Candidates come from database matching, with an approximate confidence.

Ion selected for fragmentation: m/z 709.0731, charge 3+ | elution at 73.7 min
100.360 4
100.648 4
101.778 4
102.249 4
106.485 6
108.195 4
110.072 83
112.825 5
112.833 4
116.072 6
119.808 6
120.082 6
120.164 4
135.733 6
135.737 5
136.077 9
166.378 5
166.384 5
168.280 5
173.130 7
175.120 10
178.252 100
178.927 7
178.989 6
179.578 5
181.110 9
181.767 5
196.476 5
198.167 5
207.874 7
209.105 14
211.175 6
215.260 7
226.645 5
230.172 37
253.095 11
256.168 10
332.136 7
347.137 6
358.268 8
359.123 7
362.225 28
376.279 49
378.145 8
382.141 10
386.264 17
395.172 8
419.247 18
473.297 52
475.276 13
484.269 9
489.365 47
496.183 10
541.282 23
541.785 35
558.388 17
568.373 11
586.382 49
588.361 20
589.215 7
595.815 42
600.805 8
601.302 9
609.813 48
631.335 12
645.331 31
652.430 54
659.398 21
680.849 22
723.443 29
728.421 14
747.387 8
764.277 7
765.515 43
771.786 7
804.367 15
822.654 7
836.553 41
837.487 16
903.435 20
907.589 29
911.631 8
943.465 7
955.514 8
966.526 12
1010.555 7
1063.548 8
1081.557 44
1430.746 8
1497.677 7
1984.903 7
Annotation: 376.28 -> y1 +K[TMT6plex]; 489.37 -> y2 +I; 652.43 -> y3 +Y; 765.52 -> y4 +L; 836.55 -> y5 +A; 907.59 -> y6 +A; 386.26 -> b2 +[TMT6plex]-GV; 473.30 -> b3 +S; 586.38 -> b4 +I; 723.44 -> b5 +H; 362.23 -> b5^2; 837.49 -> b6 +N; 419.25 -> b6^2; 966.53 -> b7 +E; 1081.56 -> b8 +D; 541.28 -> b8^2; 609.81 -> b9^2 +H; 645.33 -> b10^2 +A; 680.85 -> b11^2 +A; 568.37 -> b4-H2O; 1063.55 -> b8-H2O; 600.81 -> b9-H2O^2; 601.30 -> b9-NH3^2; 358.27 -> a2; 558.39 -> a4; 181.11 -> int(HA-CO); 209.11 -> int(HA); 253.10 -> int(DH); 256.17 -> int(AAL); 359.12 -> int(NED); 382.14 -> int(EDH); 395.17 -> int(DHAA); 496.18 -> int(HNED); 110.07 -> imm. H; 136.08 -> imm. Y; 230.17 -> intact tag
Potential peptides:
1. [TMT6plex]-GVSIHNEDHAALYIK[TMT6plex] | 0.99
Formula: C90[13C]8H155N23[15N]2O27
Theoretical neutral mass: 2124.1733 Da
Precursor mass error: +11.3 ppm
Bond coverage: 13 of 14
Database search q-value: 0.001
Residues the ladder does not order: G1-V2

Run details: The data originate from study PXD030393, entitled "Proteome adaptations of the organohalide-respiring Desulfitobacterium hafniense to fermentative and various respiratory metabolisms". The sample comes from Desulfitobacterium hafniense DCB-2. Recorded for this sample: strain: DCB-2; material: cells; extract: OFF-Gel peptide fraction; fraction: 08. Proteins were subjected to digestion with trypsin. Instrument used: Orbitrap Fusion Lumos. Fragmentation used: HCD.